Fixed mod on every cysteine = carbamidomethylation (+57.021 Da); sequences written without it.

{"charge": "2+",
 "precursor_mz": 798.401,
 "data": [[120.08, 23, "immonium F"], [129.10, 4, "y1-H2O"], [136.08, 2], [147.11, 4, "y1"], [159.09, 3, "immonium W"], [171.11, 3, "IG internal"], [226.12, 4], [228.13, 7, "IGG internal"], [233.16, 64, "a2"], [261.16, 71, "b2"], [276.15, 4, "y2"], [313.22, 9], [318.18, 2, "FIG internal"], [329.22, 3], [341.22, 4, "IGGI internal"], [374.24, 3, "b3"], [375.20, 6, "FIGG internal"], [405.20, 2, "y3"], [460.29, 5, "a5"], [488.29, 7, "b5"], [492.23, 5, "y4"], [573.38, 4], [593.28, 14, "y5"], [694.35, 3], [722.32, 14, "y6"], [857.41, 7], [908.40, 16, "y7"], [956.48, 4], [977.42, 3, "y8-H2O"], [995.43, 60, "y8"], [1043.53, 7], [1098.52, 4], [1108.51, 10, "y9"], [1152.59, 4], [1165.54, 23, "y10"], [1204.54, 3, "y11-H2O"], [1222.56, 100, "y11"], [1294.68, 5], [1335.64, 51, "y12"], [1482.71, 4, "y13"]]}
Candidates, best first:
* LFIGGISWETSEEK 0.99
Calculated mass: 1594.7879 Da
Explained intensity: 90%
Cleavages seen: 13 of 13
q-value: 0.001
Neutral mass: 1594.787 Da
Order not shown by the fragments: none

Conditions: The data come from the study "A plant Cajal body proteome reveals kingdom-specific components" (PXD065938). Sample organism: Nicotiana benthamiana. Enzyme: trypsin. Charge deconvolution was applied to those fragments whose charge was readable.